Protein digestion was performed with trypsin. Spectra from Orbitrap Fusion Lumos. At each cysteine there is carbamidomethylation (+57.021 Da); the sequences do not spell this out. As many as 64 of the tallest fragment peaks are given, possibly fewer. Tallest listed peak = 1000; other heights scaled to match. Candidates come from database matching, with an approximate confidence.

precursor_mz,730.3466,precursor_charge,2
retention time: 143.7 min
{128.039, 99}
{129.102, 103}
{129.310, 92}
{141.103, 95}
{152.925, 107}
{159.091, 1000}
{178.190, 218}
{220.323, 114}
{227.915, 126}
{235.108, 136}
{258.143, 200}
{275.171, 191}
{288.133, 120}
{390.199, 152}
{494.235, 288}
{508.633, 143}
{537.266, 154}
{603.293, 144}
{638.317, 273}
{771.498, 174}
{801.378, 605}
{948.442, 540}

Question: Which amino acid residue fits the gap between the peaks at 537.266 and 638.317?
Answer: gap=101.051; residue=threonine (T); residue mass=101.048

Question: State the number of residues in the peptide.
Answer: Number of residues: 11.

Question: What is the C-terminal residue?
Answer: That is lysine (K).

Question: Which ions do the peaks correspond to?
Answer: 129.10 (y1-H2O), 159.09 (W immonium), 258.14 (y2-NH3), 275.17 (y2), 288.13 (internal TW), 390.20 (y3), 494.24 (b4-H2O), 537.27 (y4), 638.32 (y5), 801.38 (y6), 948.44 (y7)

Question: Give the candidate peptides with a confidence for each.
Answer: [Gln->pyro-Glu]-QLTWFYTFDQK
Estimated confidence: confident, 99%

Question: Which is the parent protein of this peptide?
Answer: CD48 antigen (CD48, P09326), residues 55 to 65.